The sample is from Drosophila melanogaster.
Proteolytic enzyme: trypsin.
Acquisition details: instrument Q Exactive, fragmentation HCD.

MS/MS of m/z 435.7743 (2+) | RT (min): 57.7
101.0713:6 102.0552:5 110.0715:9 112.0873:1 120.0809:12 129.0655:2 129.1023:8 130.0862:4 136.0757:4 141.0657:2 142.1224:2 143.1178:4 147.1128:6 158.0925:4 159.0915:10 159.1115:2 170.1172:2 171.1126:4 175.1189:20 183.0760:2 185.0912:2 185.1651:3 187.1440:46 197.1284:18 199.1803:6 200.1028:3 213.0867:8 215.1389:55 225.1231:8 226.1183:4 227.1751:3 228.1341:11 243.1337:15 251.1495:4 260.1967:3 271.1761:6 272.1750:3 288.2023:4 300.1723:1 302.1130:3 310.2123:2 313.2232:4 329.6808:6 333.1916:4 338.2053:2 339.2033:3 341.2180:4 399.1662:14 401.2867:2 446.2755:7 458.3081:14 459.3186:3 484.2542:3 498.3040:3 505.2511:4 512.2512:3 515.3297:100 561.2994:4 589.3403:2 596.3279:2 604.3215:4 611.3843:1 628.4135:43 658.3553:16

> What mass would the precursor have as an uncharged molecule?
869.534 Da, found by subtracting 1.00728 from the m/z and multiplying the difference by 2.

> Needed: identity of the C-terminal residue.
R (arginine).

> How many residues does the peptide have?
A total of 8 residues.

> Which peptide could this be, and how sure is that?
ELIGGLLR
Estimated probability: 99%

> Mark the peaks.
| m/z | ion |
|---|---|
| 175.12 | y1 |
| 288.20 | y2 |
| 401.29 | y3 |
| 458.31 | y4 |
| 515.33 | y5 |
| 628.41 | y6 |
| 243.13 | b2 |
| 158.09 | y1-NH3 |
| 271.18 | y2-NH3 |
| 498.30 | y5-NH3 |
| 611.38 | y6-NH3 |
| 225.12 | b2-H2O |
| 338.21 | b3-H2O |
| 102.06 | a1 |
| 215.14 | a2 |
| 143.12 | int. IG-CO |
| 171.11 | int. IG |
| 199.18 | int. LI-CO |
| 227.18 | int. LI |
| 228.13 | int. IGG |
| 341.22 | int. LIGG |
| 112.09 | imm(R-NH3) |

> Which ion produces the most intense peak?
m/z 515.3297 = y5; the last 5 residues (GGLLR), charge 1+.